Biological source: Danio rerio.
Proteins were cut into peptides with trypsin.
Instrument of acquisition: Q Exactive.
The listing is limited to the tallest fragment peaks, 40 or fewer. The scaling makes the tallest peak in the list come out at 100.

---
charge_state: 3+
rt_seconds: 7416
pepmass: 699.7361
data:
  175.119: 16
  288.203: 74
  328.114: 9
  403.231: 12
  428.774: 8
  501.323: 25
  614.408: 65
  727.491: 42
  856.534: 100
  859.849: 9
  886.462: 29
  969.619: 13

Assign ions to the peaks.
y1+ = 175.119, y2+ = 288.203, PDD internal = 328.114, y3+ = 403.231, b3+ = 501.323, b4+ = 614.408, b5+ = 727.491, b6+ = 856.534, y8+ = 886.462, b7+ = 969.619

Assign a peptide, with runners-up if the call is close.
[+229.1629]-GLTLIEILEGLTPDDIR (99%)

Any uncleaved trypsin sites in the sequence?
Missed cleavages: none.